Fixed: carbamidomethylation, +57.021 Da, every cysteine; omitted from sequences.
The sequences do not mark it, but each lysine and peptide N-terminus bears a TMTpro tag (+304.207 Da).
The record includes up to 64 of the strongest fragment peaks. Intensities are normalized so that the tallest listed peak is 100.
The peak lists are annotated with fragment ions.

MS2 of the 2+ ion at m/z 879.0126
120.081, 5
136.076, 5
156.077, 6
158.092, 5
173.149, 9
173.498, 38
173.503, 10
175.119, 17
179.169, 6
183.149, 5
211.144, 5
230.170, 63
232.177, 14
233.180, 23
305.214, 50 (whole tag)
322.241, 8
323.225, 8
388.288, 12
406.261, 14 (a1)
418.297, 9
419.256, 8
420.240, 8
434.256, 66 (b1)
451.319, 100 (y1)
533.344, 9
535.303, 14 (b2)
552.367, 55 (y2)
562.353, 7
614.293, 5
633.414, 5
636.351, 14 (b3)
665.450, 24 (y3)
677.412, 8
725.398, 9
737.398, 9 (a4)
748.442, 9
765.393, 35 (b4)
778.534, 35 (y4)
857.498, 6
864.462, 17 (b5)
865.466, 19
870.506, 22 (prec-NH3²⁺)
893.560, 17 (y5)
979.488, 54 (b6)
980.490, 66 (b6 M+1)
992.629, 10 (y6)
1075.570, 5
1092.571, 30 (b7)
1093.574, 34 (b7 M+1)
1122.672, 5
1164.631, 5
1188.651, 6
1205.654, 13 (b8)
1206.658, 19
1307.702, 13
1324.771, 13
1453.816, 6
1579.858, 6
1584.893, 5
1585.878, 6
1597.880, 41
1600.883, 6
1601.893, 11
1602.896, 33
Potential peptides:
  ETTEVDLLTK (secure, 99%)
Modified residues: only the fixed ones
Molecular formula: C65[13C]14H135N13[15N]4O26
Monoisotopic mass: 1756.0115 Da
Precursor error: -0.5 ppm
Bond coverage: 9 of 9
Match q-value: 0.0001
Taxon: Rattus norvegicus
Precursor neutral mass: 1756.011 Da
Residues the ladder does not order: none

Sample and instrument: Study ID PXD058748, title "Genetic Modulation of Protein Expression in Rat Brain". organism=Rattus norvegicus. Conditions of this sample: material: whole brain. Proteolysis was carried out with trypsin. How were the spectra acquired? On Orbitrap Fusion, using HCD.